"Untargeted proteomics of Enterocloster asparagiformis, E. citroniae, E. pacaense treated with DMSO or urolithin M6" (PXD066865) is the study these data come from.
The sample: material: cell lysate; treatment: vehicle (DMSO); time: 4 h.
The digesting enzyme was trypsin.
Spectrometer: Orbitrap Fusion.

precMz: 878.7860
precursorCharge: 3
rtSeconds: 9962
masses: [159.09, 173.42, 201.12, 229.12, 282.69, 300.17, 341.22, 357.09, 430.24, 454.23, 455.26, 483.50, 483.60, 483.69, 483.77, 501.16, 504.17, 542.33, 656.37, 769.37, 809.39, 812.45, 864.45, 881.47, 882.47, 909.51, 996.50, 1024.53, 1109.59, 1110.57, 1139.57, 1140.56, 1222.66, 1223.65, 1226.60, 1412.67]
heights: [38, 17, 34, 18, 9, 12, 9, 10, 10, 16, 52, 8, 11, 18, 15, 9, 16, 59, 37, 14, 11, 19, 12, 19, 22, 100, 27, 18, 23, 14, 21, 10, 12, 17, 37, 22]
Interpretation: DISPNELINIIWSDDPGVNPGGALK, probability 0.99
Mods: none
Matched intensity: 77%
Source protein: BTAD domain-containing putative transcriptional regulator (WMQ36_20215, A0ABV1DA91)
Residues: 53-77
Residues the ladder does not order: D1-I2, S3-L7, G17-V18, P20-K25
What each peak is: 909.51 is y10; 542.33 is y6; 455.26 is y10^2; 159.09 is immonium W; 656.37 is y7; 1226.60 is y13; 201.12 is a2; 996.50 is b9; 1109.59 is b10; 882.47 is b8; 1412.67 is y14; 1139.57 is y12; 812.45 is y9; 229.12 is b2; 1024.53 is y11; 454.23 is int. PNEL; 504.17 is int. WSDD; 769.37 is b7; 1222.66 is b11; 864.45 is b8-H2O; 300.17 is int. IW; 341.22 is int. LIN